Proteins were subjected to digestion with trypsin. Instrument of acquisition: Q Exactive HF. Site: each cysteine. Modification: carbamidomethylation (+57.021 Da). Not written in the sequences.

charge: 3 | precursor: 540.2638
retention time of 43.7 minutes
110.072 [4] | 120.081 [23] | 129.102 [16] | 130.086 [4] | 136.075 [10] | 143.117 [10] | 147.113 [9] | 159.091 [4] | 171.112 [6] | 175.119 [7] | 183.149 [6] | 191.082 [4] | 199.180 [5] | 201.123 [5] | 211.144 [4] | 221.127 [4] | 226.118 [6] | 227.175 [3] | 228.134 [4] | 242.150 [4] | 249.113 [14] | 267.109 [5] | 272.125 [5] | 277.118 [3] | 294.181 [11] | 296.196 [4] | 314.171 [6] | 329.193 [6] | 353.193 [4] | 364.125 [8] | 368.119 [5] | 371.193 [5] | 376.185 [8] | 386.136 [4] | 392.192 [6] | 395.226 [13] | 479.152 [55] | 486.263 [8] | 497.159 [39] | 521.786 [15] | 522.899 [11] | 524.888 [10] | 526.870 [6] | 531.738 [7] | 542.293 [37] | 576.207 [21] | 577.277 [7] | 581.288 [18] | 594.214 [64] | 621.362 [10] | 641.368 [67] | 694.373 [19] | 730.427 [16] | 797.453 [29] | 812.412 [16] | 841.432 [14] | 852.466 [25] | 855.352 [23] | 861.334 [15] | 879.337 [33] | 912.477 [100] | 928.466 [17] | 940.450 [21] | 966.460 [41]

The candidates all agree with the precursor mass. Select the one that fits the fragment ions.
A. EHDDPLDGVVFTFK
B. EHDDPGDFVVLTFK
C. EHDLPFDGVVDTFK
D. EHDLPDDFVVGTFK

Answer: A
b and y ions matched: 11 for A, 6 for B, 4 for C and 6 for D.

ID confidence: 0.99
Explained peaks: 110.072: H immonium | 120.081: F immonium | 129.102: y1-H2O | 130.086: y1-NH3 | 147.113: y1 | 183.149: internal PL-CO | 211.144: internal PL | 267.109: b2 | 272.125: internal DGV | 294.181: y2 | 364.125: b3-H2O | 368.119: internal HDD | 371.193: internal DGVV | 395.226: y3 | 479.152: b4-H2O | 497.159: b4 | 542.293: y4 | 576.207: b5-H2O | 594.214: b5 | 641.368: y5 | 797.453: y7 | 861.334: b8-H2O | 879.337: b8 | 912.477: y8